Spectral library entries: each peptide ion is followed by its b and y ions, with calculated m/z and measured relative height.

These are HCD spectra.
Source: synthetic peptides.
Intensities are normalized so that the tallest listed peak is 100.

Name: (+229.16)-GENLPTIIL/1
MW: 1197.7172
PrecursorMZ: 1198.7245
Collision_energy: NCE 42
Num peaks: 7
245.186 2 y2
287.192 13 b1
416.234 57 b2
530.277 100 b3
643.361 23 b4
740.414 5 b5
841.462 6 b6

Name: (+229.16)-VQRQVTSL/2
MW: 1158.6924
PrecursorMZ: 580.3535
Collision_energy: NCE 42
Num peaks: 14
132.102 25 y1
219.134 60 y2
320.182 7 y3
329.239 64 b1
371.232 48 b4 2+
420.766 23 b5 2+
457.297 100 b2
471.290 28 b6 2+
514.806 28 b7 2+
613.398 48 b3
703.410 6 y6
741.457 7 b4
831.468 20 y7
941.573 4 b6

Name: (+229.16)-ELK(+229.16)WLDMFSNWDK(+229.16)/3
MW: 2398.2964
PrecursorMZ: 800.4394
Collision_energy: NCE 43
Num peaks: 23
359.213 31 b1
376.276 71 y1
415.281 25 b3 2+
472.297 15 b2
491.303 23 y2
508.321 19 b4 2+
564.863 11 b5 2+
622.376 100 b6 2+
677.382 12 y3
687.896 11 b7 2+
761.431 5 b8 2+
791.425 10 y4
804.947 2 b9 2+
829.555 7 b3
861.968 3 b10 2+
878.457 10 y5
1015.634 3 b4
1025.525 4 y6
1128.718 1 b5
1156.566 6 y7
1243.745 6 b6
1271.593 3 y8
1384.677 1 y9

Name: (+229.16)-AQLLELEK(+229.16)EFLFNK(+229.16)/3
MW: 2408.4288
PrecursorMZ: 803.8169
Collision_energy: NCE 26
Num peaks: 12
490.319 25 y2
637.387 25 y3
692.434 100 b8 2+
756.956 75 b9 2+
784.477 50 b5
813.487 50 y9 2+
830.490 50 b10 2+
887.032 75 b11 2+
897.540 25 y5
960.566 25 b12 2+
1026.582 50 y6
1055.122 25 y13 2+

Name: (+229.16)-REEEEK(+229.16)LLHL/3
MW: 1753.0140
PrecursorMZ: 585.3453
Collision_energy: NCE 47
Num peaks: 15
132.102 11 y1
193.639 8 b1 2+
269.161 100 y2
322.682 7 b3 2+
382.245 7 y3
386.271 19 b1
387.203 7 b4 2+
451.724 23 b5 2+
515.314 10 b2
630.353 80 b6 2+
644.357 13 b3
686.895 27 b7 2+
743.438 10 b8 2+
773.399 17 b4
902.442 43 b5

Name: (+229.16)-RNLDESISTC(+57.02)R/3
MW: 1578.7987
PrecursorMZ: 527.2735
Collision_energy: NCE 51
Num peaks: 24
175.119 79 y1
193.639 33 b1 2+
250.661 32 b2 2+
307.203 9 b3 2+
335.150 16 y2
364.716 100 b4 2+
386.271 12 b1
429.238 31 b5 2+
436.197 13 y3
472.754 23 b6 2+
500.314 8 b2
523.229 50 y4
529.296 3 b7 2+
613.398 6 b3
636.313 13 y5
703.351 2 b10 2+
723.345 15 y6
728.425 24 b4
852.388 10 y7
857.468 10 b5
944.500 9 b6
967.415 4 y8
1080.499 2 y9
1194.542 2 y10

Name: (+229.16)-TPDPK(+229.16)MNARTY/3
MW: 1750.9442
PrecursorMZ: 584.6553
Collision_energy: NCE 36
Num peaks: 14
182.081 3 y1
283.129 2 y2
331.218 12 b1
499.308 4 b5 2+
543.298 51 b3
556.808 1 y7 2+
564.828 3 b6 2+
605.334 100 y8 2+
621.849 2 b7 2+
657.368 3 b8 2+
662.848 2 y9 2+
711.374 9 y10 2+
755.350 2 y6
1209.661 1 y8

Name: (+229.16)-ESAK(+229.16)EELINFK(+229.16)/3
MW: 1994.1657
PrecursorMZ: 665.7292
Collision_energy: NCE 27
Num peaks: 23
319.197 2 y3 2+
359.213 23 b1
375.739 2 y4 2+
376.276 32 y1
437.774 15 b4 2+
446.245 5 b2
502.295 41 b5 2+
517.282 4 b3
523.344 22 y2
566.816 100 b6 2+
623.358 99 b7 2+
637.387 58 y3
679.900 87 b8 2+
736.922 33 b9 2+
739.953 4 y8 2+
750.471 24 y4
775.471 3 y9 2+
810.456 14 b10 2+
818.987 20 y10 2+
863.555 15 y5
874.540 2 b4
992.598 5 y6
1121.640 2 y7

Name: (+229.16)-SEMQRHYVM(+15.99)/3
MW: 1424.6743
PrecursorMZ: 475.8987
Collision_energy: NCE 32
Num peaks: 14
166.053 41 y1
265.122 10 y2
317.202 1 b1
431.226 30 b5 2+
446.245 10 b2
499.756 99 b6 2+
577.285 5 b3
581.287 100 b7 2+
630.821 30 b8 2+
705.344 4 b4
721.345 1 y5
861.445 7 b5
980.444 1 y7
998.504 2 b6